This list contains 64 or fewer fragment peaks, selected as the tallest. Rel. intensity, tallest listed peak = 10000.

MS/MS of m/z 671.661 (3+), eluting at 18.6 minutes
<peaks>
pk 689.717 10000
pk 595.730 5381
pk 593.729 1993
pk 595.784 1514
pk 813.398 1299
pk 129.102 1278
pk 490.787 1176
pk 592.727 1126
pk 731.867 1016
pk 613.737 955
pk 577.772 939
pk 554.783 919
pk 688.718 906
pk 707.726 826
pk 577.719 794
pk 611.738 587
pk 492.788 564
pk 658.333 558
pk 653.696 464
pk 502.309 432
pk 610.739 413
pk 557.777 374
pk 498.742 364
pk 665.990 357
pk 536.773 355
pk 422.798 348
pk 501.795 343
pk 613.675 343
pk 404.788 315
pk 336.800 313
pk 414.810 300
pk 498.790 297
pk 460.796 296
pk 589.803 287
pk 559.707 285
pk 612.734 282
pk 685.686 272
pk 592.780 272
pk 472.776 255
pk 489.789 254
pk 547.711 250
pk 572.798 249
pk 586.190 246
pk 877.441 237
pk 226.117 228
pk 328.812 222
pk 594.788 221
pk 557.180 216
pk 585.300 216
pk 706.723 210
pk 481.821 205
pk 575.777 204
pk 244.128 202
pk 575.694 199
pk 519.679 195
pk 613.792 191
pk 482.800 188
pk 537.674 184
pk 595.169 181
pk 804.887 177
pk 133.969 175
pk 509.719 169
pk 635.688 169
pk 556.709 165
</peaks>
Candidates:
  GSDKYFHARGNYDAAKRG | highly likely, 90%
Elemental formula: C87H129N29O27; Share of listed intensity explained: 10%; Neutral mass: 2011.961 Da; Residues whose order the peaks leave open: G1-D3, A8-D13, A14-G18
Interpreted peaks:
| m/z | ion |
|---|---|
| 502.309 | y5 |
| 585.300 | y15^3 |
| 589.803 | y11^2 |
| 658.333 | y12^2 |
| 665.990 | parent-17^3 |
| 731.867 | y13^2 |
| 804.887 | y14-17^2 |
| 813.398 | y14^2 |
| 877.441 | y15^2 |

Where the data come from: Organism: Homo sapiens. HLA class I (W6/32) and class II (Tü39, L243) peptide complexes immunoaffinity purified from tissue; peptides analysed by reversed-phase nanoLC-MS/MS on LTQ Orbitrap, five technical replicates per sample; Proteome Discoverer search, unspecific cleavage, 5% FDR. Sample details: material: tumor tissue; clinical group: clear cell renal cell carcinoma; extract: HLA class II peptides (Tü39 and L243 immunoprecipitation). Prep note: protease digestion skipped. Which instrument and fragmentation? LTQ Orbitrap and HCD.